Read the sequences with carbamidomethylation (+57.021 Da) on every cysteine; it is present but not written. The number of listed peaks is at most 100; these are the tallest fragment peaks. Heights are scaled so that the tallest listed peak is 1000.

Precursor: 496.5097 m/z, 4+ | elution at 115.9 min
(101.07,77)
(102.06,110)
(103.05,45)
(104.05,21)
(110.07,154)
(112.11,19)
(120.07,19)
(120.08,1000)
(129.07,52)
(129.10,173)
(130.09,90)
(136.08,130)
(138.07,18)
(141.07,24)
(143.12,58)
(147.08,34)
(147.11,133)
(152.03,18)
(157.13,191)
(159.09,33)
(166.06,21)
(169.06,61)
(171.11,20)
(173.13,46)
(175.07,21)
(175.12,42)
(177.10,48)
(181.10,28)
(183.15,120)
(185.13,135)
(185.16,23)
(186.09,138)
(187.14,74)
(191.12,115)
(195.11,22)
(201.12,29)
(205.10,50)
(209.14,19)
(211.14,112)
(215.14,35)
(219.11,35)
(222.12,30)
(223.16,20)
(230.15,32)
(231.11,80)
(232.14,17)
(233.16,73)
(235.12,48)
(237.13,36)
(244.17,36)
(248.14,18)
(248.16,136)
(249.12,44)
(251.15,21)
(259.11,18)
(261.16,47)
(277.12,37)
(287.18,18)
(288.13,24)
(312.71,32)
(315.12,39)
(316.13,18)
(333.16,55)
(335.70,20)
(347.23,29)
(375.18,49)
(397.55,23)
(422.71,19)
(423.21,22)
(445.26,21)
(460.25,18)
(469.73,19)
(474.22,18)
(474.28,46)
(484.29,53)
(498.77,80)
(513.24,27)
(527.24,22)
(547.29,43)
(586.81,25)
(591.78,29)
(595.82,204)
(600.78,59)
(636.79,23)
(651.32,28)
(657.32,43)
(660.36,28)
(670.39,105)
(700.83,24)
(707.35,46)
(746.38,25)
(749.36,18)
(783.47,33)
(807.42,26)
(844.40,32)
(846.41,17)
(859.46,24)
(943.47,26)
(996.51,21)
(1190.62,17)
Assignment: IAFGQFEPPHLFDHVTK
Certainty: 99%
Chemical formula: C95H135N23O24; Calculated monoisotopic mass: 1982.0050 Da; Error: +2.3 ppm; Observed mass: 1982.010 Da; Stretches of unproven order: I1-A2, F3-E7, F12-D13
Annotation:
imm Q: 101.07
imm E: 102.06
imm H: 110.07
imm F: 120.08
y(1)-H2O+: 129.10
y(1)-NH3+: 130.09
y(1)+: 147.11
a(2)+: 157.13
int(VT-CO): 173.13
int(FG-CO): 177.10
b(2)+: 185.13
int(GQ): 186.09
int(AF-CO): 191.12
int(PP): 195.11
int(VT): 201.12
int(FG): 205.10
int(HV-CO): 209.14
int(AF): 219.11
int(HL-CO): 223.16
y(2)-H2O+: 230.15
int(LF-CO): 233.16
int(PH): 235.12
int(HV): 237.13
y(2)+: 248.16
int(FE-CO): 249.12
int(HL): 251.15
int(FE-H2O): 259.11
int(LF): 261.16
int(FE): 277.12
int(FGQ): 333.16
y(3)+: 347.23
y(10)+++: 397.55
int(PPHL): 445.26
y(4)+: 484.29
y(8)++: 498.77
int(HLFD): 513.24
y(9)++: 547.29
y(10)-H2O++: 586.81
y(10)++: 595.82
y(11)-H2O++: 651.32
int(PPHLFD): 707.35
y(6)+: 746.38
y(7)+: 859.46
y(8)+: 996.51
y(10)+: 1190.62

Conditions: Enzyme: trypsin. Instrument: Q Exactive, HCD.